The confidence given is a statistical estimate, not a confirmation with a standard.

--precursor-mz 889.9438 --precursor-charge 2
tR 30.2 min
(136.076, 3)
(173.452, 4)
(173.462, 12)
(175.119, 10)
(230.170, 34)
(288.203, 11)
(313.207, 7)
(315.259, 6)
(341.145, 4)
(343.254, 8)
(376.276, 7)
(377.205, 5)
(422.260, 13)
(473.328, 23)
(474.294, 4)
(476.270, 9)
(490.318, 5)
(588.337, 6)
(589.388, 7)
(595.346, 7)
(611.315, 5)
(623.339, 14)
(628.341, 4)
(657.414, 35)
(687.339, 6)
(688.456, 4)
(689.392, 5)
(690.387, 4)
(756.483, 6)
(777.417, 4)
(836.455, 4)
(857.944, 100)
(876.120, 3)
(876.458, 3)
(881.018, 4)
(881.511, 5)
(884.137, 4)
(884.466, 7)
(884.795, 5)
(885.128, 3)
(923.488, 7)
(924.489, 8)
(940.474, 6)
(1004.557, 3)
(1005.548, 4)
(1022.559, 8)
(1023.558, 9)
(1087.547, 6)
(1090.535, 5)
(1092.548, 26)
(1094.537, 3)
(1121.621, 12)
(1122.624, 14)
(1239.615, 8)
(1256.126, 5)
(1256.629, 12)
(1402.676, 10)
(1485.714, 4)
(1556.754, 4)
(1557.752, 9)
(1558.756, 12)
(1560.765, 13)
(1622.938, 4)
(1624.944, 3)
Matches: {"[+229.1629]-M[+15.9949]YFPGYFPNELR": 0.90}
Mods: a TMT 6/10/11-plex tag on the N-terminus and oxidation on M1
Elemental formula: C82[13C]4H120N17[15N]O21S
Theoretical neutral mass: 1777.8701 Da
Precursor mass error: +1.7 ppm
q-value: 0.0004
Measured neutral mass: 1777.873 Da
Marked peaks: 175.119: y1+ | 288.203: y2+ | 628.341: y5+ | 1092.548: y9+ | 1239.615: y10+ | 1402.676: y11+ | 377.205: b1+ | 687.339: b3+ | 611.315: y5-NH3+ | 476.270: b2-CH4SO+ | 623.339: b3-CH4SO+ | 777.417: b5-CH4SO+ | 940.474: b6-CH4SO+ | 1087.547: b7-CH4SO+ | 857.944: parent-CH4SO++ | 136.076: imm(Y) | 230.170: intact tag
Another precursor seems to contribute: [+229.1629]-IMNTFSVVPSPK[+229.1629] [z=2] - 376.276: y1+ | 473.328: y2+ | 474.294: b2+ | 588.337: b3+ | 657.414: y4+ | 756.483: y5+ | 836.455: b5+ | 923.488: b6+ | 1022.559: b7+ | 1121.621: b8+

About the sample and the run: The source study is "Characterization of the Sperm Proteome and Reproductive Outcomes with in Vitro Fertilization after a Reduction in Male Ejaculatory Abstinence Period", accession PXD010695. The sample material stems from Homo sapiens. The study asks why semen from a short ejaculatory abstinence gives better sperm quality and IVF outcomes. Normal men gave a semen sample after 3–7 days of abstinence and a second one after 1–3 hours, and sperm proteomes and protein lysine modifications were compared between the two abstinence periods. Recorded for this sample: material: sperm from semen; clinical group: normal. The digest was prepared with trypsin. Instrument: Orbitrap Fusion (fragmentation by HCD).